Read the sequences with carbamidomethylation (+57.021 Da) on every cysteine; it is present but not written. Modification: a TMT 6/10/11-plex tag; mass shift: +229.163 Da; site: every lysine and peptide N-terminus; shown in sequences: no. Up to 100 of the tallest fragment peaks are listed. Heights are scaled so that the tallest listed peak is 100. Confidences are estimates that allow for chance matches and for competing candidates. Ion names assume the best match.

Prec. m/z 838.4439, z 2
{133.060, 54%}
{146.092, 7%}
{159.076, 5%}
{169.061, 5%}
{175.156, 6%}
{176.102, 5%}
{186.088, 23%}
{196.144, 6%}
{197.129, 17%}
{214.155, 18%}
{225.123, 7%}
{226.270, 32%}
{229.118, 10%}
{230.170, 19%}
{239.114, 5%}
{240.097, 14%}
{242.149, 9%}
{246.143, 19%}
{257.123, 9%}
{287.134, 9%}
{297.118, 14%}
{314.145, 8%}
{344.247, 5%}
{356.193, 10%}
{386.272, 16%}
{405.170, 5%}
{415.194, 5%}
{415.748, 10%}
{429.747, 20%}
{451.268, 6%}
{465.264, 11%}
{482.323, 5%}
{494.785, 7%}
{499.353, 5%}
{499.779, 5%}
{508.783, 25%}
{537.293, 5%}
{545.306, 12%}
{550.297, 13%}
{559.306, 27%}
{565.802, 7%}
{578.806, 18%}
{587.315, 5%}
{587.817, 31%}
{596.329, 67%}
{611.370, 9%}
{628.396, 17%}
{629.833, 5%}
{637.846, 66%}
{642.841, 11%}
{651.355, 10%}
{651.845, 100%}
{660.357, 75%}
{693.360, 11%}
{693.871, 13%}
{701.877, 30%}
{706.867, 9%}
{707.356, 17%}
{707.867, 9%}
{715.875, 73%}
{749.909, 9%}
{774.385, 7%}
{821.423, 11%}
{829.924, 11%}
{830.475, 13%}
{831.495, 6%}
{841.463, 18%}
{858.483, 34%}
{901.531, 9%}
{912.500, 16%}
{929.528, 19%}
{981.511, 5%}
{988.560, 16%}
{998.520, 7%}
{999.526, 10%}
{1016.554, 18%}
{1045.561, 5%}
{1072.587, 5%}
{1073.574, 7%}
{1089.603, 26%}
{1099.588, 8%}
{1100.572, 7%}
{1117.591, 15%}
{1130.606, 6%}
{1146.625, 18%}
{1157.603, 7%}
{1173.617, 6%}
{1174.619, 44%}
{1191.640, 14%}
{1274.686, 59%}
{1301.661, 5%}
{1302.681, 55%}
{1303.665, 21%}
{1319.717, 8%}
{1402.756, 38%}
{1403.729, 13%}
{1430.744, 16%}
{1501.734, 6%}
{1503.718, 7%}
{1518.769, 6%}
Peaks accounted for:
ion	m/z
y1 +N	133.060
y2 +L	246.143
b1 +R	386.272
b2 +L	499.353
b3 +E	628.396
b5 +TE	858.483
b6 +A	929.528
b6 2+	465.264
b7 +S	1016.554
b7 2+	508.783
b8 +T	1117.591
b8 2+	559.306
b9 +G	1174.619
b9 2+	587.817
b10 +Q	1302.681
b10 2+	651.845
b11 +Q	1430.744
b11 2+	715.875
y2-NH3	229.118
y3-H2O	356.193
b2-NH3	482.323
b3-NH3	611.370
b5-NH3	841.463
b6-NH3	912.500
b7-NH3	999.526
b7-H2O 2+	499.779
b8-H2O	1099.588
b8-NH3	1100.572
b8-H2O 2+	550.297
b9-NH3	1157.603
b9-H2O 2+	578.806
b10-H2O 2+	642.841
b11-H2O 2+	706.867
b11-NH3 2+	707.356
a6	901.531
a7	988.560
a8	1089.603
a9	1146.625
a10	1274.686
precursor-NH3 2+	829.924
int AS	159.076
int GQ	186.088
int QL-CO	214.155
int QL	242.149
int QQ	257.123
int TGQ	287.134
int GQQ	314.145
int TGQQ	415.194
cleaved tag	230.170
Best match: RLETEASTGQQLN
Conf.: confident, 99%
Lower-ranked matches: none found
PTMs: only the fixed ones | Theoretical neutral mass: 1674.8740 Da | Error: -0.4 ppm | Explained intensity: 59% | Bonds covered: 11 of 12 | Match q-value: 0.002 | Termini: one end was not made by the enzyme | Stretches of unproven order: T4-E5

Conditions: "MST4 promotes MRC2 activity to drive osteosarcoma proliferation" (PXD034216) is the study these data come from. The sample was sourced from Homo sapiens. Sample details: strain: SaOS-2; material: osteosarcoma cells; tmt mix: MST4 overexpression and empty vector control, three replicates each. The digesting enzyme was trypsin. MS2 spectra: HCD, acquired on Orbitrap Fusion.